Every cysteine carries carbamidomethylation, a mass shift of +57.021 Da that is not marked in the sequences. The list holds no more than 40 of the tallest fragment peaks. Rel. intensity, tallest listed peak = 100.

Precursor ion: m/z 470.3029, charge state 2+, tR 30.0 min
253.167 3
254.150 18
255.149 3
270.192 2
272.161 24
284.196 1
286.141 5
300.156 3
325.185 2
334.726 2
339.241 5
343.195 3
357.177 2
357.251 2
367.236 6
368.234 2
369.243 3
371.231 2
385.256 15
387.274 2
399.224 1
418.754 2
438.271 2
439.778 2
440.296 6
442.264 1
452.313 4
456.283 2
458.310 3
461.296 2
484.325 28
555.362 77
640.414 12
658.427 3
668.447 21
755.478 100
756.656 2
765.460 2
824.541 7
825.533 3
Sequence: ALSLAVLRP (confidence 99%)
Modified residues: none
Chemical formula: C43H78N12O11
Calculated monoisotopic mass: 938.5913 Da
Matched intensity: 77%
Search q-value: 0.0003
Protein: histidine kinase (MXAN_4640, Q1D3G7)
Location: 735-743
Observed mass: 938.591 Da
Peak annotations:
ion	m/z
y7	755.478
y5	555.362
y4	484.325
b3	272.161
b3-H2O	254.150
y3	385.256
b8	824.541
b4-H2O	367.236
internal AVLR	440.296
y2-NH3	255.149
b5	456.283
p-H2O++	461.296
internal SLAV	371.231
y6++	334.726
b5-H2O	438.271
internal LR	270.192
y3-NH3	368.234
internal LAV	284.196

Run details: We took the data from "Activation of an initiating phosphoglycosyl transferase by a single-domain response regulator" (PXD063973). The analysed material came from Myxococcus xanthus DK 1622. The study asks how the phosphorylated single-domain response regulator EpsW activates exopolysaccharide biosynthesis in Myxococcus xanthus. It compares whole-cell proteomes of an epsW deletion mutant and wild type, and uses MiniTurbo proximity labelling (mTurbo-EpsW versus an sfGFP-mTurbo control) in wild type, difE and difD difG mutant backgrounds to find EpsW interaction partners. Conditions of this sample: strain: DK1622 background; material: cells. Digested with trypsin. The peptide ions were fragmented by HCD; the mass spectrometer was Orbitrap Exploris 480.